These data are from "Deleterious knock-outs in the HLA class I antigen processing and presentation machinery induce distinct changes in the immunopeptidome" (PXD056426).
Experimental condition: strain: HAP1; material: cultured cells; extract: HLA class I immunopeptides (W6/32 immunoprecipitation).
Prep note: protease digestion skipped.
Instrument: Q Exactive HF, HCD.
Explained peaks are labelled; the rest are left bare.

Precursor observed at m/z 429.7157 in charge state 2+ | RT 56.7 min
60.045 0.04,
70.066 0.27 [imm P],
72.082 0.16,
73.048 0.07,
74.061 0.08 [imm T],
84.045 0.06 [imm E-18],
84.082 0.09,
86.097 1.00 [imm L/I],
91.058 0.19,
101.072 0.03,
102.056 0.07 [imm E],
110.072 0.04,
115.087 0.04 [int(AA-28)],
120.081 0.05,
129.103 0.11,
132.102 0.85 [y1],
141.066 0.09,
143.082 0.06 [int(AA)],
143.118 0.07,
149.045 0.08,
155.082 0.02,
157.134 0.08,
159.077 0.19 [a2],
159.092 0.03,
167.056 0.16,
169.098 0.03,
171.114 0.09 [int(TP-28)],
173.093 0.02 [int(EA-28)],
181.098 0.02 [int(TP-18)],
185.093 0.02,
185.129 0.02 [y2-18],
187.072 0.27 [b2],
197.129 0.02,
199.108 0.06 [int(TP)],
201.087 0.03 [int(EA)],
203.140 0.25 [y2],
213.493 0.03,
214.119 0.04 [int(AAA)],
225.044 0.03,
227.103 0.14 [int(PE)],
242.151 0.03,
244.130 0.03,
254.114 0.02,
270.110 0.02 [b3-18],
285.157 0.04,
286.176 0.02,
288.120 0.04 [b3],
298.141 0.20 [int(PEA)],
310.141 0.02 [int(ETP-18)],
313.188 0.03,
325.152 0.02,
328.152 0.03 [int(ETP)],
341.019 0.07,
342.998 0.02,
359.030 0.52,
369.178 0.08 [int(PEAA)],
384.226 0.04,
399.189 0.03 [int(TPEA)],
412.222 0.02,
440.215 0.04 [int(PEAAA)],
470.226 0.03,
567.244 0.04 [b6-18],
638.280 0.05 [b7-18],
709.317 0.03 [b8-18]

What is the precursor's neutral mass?
The neutral mass is 857.417 Da, from (m/z − 1.00728) × 2.

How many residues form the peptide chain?
Peptide length = 9 residues.

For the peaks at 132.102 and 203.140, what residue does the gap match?
The residue mass of alanine (A) is 71.037, which matches the gap of 71.038.

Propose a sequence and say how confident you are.
GETPEAAAL - 90%

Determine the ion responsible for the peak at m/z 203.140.
m/z 203.140 is due to y2, that is, the last 2 residues (AL), charge 1+.